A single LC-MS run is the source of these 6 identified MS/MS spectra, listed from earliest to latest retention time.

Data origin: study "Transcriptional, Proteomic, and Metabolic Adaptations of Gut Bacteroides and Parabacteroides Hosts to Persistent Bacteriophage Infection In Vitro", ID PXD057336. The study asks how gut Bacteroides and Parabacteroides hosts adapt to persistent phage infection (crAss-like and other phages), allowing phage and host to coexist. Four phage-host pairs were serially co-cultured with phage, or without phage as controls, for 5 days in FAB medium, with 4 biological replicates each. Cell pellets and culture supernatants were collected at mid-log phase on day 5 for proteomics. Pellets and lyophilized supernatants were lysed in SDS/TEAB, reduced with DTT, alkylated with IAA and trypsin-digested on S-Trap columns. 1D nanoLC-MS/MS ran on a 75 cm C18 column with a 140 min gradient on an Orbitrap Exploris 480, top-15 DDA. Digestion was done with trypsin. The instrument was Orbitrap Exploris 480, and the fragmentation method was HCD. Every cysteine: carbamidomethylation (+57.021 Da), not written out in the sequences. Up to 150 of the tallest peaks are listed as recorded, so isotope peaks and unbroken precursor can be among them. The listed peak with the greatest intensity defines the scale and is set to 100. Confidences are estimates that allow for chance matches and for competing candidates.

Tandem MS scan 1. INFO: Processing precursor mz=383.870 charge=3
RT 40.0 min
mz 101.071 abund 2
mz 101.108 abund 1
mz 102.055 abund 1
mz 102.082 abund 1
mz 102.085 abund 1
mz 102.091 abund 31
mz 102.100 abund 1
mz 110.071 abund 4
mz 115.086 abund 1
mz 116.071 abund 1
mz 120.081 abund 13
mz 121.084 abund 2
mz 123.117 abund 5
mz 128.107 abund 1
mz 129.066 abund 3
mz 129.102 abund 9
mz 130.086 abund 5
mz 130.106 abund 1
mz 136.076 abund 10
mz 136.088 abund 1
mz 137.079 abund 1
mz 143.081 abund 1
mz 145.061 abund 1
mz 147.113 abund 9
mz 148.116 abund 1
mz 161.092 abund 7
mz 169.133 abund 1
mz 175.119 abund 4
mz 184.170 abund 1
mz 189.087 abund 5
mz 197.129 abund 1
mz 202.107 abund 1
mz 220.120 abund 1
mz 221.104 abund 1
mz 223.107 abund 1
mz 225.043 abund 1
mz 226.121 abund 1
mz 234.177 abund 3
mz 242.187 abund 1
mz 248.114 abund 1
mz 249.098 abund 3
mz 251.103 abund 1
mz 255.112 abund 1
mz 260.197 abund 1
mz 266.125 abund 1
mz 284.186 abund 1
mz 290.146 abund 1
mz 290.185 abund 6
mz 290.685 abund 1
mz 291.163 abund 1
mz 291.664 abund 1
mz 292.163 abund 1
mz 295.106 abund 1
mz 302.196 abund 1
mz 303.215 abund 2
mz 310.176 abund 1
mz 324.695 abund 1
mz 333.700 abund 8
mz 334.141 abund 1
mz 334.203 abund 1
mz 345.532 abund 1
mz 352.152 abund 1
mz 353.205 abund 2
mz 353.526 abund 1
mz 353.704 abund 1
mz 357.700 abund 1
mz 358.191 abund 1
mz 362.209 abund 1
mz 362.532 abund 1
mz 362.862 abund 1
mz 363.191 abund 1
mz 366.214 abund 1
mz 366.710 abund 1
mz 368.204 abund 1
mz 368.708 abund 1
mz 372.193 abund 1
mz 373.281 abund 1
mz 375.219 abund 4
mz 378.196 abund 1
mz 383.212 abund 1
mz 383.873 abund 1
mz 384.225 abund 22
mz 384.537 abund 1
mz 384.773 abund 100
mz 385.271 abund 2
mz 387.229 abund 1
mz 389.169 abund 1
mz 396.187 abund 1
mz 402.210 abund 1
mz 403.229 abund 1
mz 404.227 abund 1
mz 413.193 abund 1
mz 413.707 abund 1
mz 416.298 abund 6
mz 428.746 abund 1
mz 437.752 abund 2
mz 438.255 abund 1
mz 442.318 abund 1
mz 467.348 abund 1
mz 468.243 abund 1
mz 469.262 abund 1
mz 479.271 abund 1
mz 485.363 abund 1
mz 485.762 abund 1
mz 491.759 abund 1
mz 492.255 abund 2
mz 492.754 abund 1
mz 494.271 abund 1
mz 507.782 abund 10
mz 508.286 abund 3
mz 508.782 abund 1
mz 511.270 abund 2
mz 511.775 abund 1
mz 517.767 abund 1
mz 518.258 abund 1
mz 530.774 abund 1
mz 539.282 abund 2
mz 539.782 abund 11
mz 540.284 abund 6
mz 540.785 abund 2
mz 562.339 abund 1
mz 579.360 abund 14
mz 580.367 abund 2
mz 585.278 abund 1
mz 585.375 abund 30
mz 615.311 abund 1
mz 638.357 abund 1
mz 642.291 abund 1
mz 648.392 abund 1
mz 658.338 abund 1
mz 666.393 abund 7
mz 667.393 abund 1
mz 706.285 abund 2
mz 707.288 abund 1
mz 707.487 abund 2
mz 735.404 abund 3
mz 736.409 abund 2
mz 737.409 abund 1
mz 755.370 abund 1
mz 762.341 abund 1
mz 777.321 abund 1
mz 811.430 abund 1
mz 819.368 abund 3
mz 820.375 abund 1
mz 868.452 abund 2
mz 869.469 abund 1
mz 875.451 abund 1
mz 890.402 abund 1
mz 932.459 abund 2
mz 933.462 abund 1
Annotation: 147.11 y_1 +K | 260.20 y_2 +L | 373.28 y_3 +L | 387.23 y_6++ +RED | 437.75 y_7++ +T | 511.27 y_8++ +M[Oxidation] | 539.78 y_9++ +G | 129.07 b_2 +AG | 777.32 b_7 | 890.40 b_8 +L | 129.10 y_1-H2O | 130.09 y_1-NH3 | 242.19 y_2-H2O | 428.75 y_7-H2O++ | 479.27 y_8-CH4SO++ | 507.78 y_9-CH4SO++ | 530.77 y_9-H2O++ | 101.07 a_2 | 378.20 precursor-NH3+++ | 101.11 immonium K | 102.06 immonium E | 130.11 y_1-H2O isotope | 148.12 y_1 isotope | 438.26 y_7++ isotope | 508.29 y_9-CH4SO++ isotope | 511.78 y_8++ isotope | 540.28 y_9++ isotope | 540.79 y_9++ 2nd isotope
Assignment: AGM[Oxidation]TREDLLK, 90%
Explained intensity: 17%
Bonds covered: 7 of 9
Likely co-fragmented peptide: FQHPVAGTYK/3 at m/z 383.20, with 310.18 y_2 | 413.19 b_3 | 468.24 y_4 | 539.28 y_5 | 735.40 y_7

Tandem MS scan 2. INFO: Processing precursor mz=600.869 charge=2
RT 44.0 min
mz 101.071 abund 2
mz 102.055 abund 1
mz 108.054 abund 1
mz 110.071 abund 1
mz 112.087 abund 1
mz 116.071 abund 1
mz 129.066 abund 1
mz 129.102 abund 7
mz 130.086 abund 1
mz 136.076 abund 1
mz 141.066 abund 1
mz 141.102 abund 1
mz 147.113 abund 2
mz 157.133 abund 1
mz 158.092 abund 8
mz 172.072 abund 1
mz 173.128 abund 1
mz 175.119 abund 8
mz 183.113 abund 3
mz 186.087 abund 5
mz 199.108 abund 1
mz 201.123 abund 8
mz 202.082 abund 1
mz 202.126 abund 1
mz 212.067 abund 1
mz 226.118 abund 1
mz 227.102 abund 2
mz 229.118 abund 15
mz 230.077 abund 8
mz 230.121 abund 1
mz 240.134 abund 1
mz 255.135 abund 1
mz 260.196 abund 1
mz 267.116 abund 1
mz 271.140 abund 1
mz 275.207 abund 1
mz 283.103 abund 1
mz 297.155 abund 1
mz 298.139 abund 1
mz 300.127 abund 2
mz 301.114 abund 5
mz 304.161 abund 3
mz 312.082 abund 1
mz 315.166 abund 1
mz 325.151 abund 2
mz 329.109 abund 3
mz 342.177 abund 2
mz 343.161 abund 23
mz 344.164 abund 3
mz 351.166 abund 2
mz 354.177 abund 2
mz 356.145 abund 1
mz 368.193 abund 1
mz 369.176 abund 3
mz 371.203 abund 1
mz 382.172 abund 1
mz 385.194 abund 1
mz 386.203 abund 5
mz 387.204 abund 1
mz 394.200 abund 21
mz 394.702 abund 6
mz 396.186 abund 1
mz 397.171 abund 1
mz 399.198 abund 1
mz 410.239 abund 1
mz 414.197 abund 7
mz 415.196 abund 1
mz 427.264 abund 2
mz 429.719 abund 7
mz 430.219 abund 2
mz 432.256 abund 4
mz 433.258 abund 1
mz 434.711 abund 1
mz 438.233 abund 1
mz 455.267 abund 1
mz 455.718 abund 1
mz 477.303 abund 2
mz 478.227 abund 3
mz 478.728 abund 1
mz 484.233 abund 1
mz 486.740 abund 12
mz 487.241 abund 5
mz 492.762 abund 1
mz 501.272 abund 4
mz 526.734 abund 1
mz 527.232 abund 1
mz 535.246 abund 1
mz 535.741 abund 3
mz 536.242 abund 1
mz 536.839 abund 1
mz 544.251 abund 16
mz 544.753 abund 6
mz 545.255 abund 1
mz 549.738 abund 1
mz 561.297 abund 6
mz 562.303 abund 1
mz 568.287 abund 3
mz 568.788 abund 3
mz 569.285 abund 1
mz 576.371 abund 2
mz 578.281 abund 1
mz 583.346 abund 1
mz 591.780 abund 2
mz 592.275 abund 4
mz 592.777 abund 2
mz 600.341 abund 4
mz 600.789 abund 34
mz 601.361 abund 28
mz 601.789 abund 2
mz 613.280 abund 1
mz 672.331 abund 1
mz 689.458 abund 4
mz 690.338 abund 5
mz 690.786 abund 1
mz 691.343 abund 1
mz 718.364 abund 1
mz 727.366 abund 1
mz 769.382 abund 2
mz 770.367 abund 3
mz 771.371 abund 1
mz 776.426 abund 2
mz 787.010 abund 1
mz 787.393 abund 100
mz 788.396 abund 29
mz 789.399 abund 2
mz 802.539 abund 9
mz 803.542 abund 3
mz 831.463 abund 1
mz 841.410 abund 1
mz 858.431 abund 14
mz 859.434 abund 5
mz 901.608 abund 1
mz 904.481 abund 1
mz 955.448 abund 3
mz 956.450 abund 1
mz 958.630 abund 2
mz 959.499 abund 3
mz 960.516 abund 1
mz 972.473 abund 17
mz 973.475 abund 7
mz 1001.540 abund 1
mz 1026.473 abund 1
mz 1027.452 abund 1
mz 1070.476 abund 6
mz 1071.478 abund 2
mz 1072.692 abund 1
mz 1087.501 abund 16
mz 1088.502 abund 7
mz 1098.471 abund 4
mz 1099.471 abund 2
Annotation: 147.11 y_1 +K | 275.21 y_2 +K | 477.30 y_4 +TT | 576.37 y_5 +V | 689.46 y_6 +L | 802.54 y_7 +I | 901.61 y_8 +V | 958.63 y_9 +G | 536.84 y_10++ +N | 129.07 b_2 +GA | 300.13 b_4 +NG | 399.20 b_5 +V | 129.10 y_1-H2O | 130.09 y_1-NH3 | 283.10 b_4-NH3 | 382.17 b_5-NH3 | 101.07 a_2 | 371.20 a_5 | 803.54 y_7 isotope
Assignment: GANGVILVTTKK, 90%
Explained intensity: 7%
Bonds covered: 9 of 11

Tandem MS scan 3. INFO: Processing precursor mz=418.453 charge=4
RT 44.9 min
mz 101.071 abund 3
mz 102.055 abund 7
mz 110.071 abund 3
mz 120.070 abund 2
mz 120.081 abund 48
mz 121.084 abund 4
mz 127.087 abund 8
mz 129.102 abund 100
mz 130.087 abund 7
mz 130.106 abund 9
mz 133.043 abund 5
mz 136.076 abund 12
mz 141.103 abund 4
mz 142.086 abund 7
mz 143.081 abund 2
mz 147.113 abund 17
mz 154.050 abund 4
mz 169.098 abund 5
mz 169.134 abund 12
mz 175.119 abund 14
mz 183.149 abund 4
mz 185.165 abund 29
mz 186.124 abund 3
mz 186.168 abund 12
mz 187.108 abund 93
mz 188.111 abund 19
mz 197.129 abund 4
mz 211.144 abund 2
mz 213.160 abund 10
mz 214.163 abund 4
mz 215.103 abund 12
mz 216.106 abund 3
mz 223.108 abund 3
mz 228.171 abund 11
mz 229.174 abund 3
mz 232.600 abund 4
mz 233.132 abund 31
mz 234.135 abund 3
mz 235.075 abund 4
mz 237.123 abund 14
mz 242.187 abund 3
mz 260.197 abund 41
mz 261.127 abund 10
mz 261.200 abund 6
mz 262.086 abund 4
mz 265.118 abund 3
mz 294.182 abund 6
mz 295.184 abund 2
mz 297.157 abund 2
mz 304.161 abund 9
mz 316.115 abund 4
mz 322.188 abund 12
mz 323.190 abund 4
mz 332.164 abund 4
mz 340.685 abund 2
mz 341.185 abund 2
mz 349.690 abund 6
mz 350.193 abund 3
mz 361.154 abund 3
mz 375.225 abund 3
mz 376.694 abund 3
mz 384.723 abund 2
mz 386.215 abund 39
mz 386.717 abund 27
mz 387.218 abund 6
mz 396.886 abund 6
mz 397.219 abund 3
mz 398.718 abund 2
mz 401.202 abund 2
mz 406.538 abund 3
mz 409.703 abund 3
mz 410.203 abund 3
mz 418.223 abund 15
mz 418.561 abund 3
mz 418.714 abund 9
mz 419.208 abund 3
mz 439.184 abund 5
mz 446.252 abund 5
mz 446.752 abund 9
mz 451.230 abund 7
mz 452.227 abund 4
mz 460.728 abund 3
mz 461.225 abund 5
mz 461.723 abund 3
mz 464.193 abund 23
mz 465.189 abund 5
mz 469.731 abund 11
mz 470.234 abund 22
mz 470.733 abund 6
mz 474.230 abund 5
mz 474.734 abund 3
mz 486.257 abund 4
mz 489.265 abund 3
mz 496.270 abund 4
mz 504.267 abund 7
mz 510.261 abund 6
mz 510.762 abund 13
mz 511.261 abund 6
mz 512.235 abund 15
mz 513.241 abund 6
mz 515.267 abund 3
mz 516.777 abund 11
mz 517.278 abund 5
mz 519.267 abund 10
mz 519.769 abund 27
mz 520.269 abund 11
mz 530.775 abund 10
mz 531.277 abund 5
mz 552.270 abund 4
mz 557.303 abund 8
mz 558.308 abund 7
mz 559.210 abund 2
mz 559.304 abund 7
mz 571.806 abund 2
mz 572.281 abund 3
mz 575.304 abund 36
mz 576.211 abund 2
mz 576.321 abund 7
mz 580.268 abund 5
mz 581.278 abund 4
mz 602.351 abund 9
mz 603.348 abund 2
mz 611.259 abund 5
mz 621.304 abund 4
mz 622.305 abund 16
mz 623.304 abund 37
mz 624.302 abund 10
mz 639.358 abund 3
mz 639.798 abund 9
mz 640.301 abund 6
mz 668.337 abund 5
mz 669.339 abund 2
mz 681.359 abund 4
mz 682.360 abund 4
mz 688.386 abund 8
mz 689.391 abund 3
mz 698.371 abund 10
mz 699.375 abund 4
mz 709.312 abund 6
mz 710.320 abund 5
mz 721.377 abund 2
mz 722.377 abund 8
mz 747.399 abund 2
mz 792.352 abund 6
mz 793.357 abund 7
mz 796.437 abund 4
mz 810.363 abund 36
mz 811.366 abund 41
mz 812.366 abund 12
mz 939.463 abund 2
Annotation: 175.12 y_1 +R | 304.16 y_2 +E | 464.19 y_3 +C | 232.60 y_3++ | 611.26 y_4 +F | 639.80 y_10++ | 265.12 b_2 +TY | 474.23 b_8++ | 530.78 b_9++ +L | 237.12 a_2 | 102.06 immonium E | 120.08 immonium F | 133.04 immonium C(cam) | 136.08 immonium Y | 121.08 immonium F isotope | 474.73 b_8++ isotope | 531.28 b_9++ isotope | 640.30 y_10++ isotope
Assignment: TYKPERDGLFCER, 90%
Explained intensity: 13%
Bonds covered: 7 of 12
Likely co-fragmented peptide: M[Oxidation]LAEDLK/2 at m/z 418.21, with 147.11 y_1 | 260.20 y_2 | 261.13 b_2 | 332.16 b_3 | 375.23 y_3 | 504.27 y_4 | 575.30 y_5 | 688.39 y_6

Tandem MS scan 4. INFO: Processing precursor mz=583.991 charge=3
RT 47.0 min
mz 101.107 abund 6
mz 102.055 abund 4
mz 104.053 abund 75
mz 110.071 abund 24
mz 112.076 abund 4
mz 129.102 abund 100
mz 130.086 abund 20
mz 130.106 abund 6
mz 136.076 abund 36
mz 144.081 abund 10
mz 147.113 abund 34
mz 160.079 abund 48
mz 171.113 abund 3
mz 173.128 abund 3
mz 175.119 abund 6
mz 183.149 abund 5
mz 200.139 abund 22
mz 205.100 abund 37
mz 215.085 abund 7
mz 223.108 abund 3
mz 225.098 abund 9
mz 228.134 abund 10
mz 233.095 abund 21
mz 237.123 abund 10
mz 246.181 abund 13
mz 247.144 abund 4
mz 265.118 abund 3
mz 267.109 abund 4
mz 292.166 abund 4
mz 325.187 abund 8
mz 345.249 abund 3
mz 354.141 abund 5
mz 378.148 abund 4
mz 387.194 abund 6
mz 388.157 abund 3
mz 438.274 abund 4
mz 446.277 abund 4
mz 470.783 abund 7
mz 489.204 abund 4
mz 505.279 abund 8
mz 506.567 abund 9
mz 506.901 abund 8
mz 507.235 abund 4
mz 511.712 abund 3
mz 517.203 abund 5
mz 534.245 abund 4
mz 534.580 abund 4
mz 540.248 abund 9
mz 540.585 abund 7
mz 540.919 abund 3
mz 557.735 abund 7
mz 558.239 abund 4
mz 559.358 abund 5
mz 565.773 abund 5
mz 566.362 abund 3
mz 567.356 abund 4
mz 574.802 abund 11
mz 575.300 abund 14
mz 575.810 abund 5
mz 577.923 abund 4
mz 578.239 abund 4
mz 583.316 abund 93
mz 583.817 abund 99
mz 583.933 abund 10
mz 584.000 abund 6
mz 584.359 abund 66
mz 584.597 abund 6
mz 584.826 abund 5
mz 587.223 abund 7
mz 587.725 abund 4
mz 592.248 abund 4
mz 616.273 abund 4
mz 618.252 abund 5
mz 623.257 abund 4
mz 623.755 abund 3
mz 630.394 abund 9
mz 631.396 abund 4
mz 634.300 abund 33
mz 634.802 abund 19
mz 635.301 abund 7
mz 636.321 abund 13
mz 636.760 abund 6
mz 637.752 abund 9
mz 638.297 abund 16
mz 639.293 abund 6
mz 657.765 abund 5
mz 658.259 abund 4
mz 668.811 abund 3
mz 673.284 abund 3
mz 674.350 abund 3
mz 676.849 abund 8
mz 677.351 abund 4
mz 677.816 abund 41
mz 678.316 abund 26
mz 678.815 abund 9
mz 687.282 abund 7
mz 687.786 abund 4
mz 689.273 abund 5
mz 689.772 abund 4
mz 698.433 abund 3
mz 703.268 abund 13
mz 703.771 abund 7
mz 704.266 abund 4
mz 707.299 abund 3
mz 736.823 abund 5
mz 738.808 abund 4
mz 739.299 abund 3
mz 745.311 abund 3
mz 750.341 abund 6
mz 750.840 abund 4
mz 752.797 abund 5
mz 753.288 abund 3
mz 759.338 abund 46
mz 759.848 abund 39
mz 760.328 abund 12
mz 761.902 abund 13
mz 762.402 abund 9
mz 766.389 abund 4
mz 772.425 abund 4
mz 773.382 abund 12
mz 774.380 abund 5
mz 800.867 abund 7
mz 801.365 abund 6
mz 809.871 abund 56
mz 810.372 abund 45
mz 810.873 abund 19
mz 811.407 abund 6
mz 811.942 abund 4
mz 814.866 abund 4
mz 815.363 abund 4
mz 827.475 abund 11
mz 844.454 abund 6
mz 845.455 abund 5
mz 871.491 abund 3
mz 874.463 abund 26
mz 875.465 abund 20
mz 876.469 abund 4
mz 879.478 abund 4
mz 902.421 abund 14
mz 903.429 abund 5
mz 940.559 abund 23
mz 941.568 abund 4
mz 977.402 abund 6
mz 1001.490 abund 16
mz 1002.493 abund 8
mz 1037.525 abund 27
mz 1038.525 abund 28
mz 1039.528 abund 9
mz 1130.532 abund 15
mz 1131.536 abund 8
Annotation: 147.11 y_1 +K | 638.30 y_5 | 766.39 y_6 +K | 879.48 y_7 +L | 676.85 y_12++ | 761.90 y_14++ +AV | 772.43 b_8 | 871.49 b_9 +V | 129.10 y_1-H2O | 130.09 y_1-NH3 | 101.11 a_1 | 102.06 immonium E | 136.08 immonium Y | 130.11 y_1-H2O isotope | 677.35 y_12++ isotope | 762.40 y_14++ isotope
Assignment: KVAVTGSEVLKPAYCK, 90%
Explained intensity: 14%
Bonds covered: 7 of 15
Source protein: Na(+)-translocating NADH-quinone reductase subunit A (nqrA, A0A139L7E0)
Likely co-fragmented peptide: MTYSHEVEHMCVVK/3 at m/z 583.93, with 233.10 b_2 | 246.18 y_2 | 345.25 y_3 | 505.28 y_4 | 636.32 y_5 | 773.38 y_6 | 902.42 y_7 | 977.40 b_8 | 1001.49 y_8 | 1130.53 y_9

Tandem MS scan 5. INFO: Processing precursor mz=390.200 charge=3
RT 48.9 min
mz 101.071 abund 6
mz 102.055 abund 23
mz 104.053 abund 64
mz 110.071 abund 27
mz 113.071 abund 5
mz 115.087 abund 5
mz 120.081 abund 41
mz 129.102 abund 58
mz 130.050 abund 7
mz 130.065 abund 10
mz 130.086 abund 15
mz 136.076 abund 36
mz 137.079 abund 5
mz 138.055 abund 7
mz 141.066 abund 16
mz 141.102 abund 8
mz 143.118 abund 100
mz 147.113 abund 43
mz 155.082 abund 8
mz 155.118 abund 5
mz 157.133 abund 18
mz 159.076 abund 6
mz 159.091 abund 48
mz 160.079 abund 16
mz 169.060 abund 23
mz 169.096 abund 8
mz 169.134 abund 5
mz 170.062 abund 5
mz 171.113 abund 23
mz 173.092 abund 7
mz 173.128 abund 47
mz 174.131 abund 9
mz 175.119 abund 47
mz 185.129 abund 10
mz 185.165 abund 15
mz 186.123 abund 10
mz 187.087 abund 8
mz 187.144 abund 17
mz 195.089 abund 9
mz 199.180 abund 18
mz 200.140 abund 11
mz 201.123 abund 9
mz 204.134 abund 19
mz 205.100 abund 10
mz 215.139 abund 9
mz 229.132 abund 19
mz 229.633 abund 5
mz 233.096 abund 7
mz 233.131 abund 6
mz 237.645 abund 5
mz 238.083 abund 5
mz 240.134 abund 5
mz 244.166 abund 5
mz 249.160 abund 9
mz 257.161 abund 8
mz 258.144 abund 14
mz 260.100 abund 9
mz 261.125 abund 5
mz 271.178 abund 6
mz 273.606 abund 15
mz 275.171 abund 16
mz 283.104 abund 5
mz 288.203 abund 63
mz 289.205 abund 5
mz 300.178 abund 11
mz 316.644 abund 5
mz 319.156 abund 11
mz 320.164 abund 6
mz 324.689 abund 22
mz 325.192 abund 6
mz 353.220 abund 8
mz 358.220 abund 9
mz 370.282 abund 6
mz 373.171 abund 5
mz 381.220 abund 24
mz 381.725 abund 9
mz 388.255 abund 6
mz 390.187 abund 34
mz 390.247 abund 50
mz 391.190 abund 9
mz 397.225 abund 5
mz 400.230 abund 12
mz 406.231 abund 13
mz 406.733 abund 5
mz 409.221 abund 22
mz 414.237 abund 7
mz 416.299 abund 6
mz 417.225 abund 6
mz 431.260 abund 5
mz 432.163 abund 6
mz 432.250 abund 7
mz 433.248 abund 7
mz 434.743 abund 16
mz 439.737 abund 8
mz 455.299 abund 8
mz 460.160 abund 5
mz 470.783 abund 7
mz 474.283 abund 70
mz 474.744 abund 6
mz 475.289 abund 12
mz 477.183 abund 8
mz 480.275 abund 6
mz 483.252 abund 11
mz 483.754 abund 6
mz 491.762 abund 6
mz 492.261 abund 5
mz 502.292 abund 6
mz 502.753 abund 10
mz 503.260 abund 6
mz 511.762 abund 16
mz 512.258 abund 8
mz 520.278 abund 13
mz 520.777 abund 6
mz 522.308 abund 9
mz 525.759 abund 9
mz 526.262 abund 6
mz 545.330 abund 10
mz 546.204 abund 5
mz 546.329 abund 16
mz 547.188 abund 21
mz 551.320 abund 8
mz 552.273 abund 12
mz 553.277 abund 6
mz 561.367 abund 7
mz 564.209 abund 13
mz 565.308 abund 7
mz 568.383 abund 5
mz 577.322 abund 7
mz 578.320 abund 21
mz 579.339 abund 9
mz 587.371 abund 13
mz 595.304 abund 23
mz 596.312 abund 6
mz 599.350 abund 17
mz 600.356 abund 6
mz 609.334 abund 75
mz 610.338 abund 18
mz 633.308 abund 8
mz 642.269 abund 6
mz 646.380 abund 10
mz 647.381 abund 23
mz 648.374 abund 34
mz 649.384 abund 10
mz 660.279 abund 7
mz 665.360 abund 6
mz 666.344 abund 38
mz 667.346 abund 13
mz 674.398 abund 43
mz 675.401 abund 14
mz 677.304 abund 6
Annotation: 175.12 y_1 +R | 288.20 y_2 +L | 474.28 y_3 +W | 237.65 y_3++ | 587.37 y_4 +L | 674.40 y_5 +S | 406.23 y_6++ +H | 434.74 y_7++ +G | 491.76 y_8++ +N | 520.28 y_9++ +G | 271.18 y_2-NH3 | 229.13 y_3-NH3++ | 397.23 y_6-H2O++ | 483.25 y_8-NH3++ | 511.76 y_9-NH3++ | 169.06 b_2-H2O | 283.10 b_3-H2O | 477.18 b_5-H2O | 677.30 b_7-H2O | 102.06 a_1 | 159.08 a_2 | 110.07 immonium H | 159.09 immonium W | 170.06 b_2-H2O isotope | 229.63 y_3-NH3++ isotope | 289.21 y_2 isotope | 406.73 y_6++ isotope | 475.29 y_3 isotope | 483.75 y_8-NH3++ isotope | 492.26 y_8++ isotope | 520.78 y_9++ isotope | 675.40 y_5 isotope
Assignment: EGNGHSLWLR, 99%
Explained intensity: 25%
Bonds covered: 9 of 9

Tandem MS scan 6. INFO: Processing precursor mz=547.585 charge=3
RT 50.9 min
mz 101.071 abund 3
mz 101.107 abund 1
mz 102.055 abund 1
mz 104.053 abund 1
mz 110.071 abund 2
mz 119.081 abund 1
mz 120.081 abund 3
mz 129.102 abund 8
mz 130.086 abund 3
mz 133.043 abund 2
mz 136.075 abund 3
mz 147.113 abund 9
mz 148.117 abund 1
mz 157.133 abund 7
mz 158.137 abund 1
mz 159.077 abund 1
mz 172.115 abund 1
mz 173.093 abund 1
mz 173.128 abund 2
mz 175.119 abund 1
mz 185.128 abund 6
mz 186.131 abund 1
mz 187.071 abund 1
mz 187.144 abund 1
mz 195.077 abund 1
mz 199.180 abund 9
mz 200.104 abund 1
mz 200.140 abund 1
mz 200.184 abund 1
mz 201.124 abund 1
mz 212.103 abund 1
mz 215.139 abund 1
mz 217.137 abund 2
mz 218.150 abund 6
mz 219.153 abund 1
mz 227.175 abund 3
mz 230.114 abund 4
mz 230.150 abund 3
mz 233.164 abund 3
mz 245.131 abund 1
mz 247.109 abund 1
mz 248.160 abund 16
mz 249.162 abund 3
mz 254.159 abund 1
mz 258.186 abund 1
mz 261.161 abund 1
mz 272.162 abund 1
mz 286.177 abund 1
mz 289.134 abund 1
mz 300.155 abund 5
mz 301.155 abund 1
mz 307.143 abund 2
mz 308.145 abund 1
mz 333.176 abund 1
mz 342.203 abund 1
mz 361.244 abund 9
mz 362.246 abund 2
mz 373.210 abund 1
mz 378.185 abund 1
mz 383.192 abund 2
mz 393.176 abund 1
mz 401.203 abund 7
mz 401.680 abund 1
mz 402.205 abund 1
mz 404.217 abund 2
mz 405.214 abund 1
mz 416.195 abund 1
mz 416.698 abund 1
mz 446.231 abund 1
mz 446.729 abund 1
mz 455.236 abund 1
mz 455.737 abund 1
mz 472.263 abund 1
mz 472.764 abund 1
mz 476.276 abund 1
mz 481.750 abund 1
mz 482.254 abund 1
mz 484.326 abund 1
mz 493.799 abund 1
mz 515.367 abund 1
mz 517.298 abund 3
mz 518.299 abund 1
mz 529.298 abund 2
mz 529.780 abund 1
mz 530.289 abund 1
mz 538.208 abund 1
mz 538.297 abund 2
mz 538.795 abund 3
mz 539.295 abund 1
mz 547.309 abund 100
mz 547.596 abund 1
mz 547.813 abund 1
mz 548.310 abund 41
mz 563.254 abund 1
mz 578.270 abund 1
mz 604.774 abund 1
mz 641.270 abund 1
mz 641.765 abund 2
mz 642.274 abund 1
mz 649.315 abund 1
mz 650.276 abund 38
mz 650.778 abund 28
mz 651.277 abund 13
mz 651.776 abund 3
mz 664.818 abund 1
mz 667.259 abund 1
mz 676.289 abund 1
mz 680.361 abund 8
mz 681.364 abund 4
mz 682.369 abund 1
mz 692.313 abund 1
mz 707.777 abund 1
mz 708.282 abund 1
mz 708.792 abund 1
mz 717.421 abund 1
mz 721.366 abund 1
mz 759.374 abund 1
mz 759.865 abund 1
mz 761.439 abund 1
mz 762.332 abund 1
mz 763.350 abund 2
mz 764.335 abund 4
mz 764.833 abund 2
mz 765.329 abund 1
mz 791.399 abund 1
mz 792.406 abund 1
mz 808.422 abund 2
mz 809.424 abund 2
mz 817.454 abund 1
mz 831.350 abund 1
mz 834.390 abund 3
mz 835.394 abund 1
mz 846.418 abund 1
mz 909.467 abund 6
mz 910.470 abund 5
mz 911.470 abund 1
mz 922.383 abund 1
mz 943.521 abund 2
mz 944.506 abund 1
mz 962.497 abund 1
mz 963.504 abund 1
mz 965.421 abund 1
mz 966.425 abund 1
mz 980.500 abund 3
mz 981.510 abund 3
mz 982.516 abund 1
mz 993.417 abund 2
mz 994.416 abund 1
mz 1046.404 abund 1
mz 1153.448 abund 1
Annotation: 147.11 y_1 +K | 307.14 y_2 +C | 378.19 y_3 +A | 538.21 y_4 +C | 667.26 y_5 +E | 1046.40 y_8 +DTY | 650.28 y_10++ +PR | 707.78 y_11++ +D | 764.34 y_12++ +L | 227.18 b_2 +IL | 342.20 b_3 +D | 129.10 y_1-H2O | 130.09 y_1-NH3 | 289.13 y_2-H2O | 641.27 y_10-H2O++ | 641.77 y_10-NH3++ | 199.18 a_2 | 101.11 immonium K | 102.06 immonium E | 133.04 immonium C(cam) | 136.08 immonium Y | 148.12 y_1 isotope | 200.18 a_2 isotope | 308.15 y_2 isotope | 650.78 y_10++ isotope | 651.28 y_10++ 2nd isotope | 651.78 y_10++ 3rd isotope | 708.28 y_11++ isotope | 764.83 y_12++ isotope | 765.33 y_12++ 2nd isotope
Assignment: ILDPRDTYECACK, 99%
Explained intensity: 28%
Bonds covered: 9 of 12
Likely co-fragmented peptide: LATQYLADAK/2 at m/z 547.30, with 185.13 b_2 | 218.15 y_2 | 286.18 b_3 | 333.18 y_3 | 404.22 y_4 | 517.30 y_5 | 680.36 y_6 | 808.42 y_7 | 909.47 y_8 | 980.50 y_9